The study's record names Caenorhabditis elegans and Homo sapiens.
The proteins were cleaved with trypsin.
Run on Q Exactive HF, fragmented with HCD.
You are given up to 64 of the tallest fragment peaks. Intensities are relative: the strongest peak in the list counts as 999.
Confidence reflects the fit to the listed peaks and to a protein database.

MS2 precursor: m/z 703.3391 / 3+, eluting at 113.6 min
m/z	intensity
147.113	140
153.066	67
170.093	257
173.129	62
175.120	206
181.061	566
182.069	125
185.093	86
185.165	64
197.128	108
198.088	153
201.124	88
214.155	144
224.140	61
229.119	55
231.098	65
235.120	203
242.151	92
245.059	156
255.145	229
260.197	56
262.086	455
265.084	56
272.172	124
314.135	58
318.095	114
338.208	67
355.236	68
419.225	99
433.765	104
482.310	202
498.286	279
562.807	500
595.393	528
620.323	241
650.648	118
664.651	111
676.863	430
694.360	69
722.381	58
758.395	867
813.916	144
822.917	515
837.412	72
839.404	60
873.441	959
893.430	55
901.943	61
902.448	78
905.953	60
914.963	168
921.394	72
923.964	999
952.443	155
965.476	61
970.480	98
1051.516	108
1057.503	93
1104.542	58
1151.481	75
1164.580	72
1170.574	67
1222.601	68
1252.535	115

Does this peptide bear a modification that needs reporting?
Yes, it is modified: oxidation on M2.

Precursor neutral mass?
Applying (m/z − 1.00728) × 3 yields 2106.995 Da.

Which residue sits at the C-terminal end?
R = arginine.

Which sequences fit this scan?
NM(+15.99)TTEYLDEERDLPLPR
Probability: 0.99

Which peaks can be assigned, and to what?
ion	m/z
y1	175.120
b2-CH4SO	198.088
internal LD-CO	201.124
internal LD	229.119
internal TE	231.098
b2-NH3	245.059
y2-NH3	255.145
b2	262.086
y2	272.172
y7^2	433.765
y4	482.310
y8^2	498.286
y9^2	562.807
y5	595.393
y10^2	620.323
y11^2	676.863
y12^2	758.395
y13-H2O^2	813.916
y13^2	822.917
y14^2	873.441
y15-H2O^2	914.963
y15^2	923.964
y10-NH3	1222.601

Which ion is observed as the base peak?
m/z 923.964: y15^2, the last 15 residues (TTEYLDEERDLPLPR), charge 2+.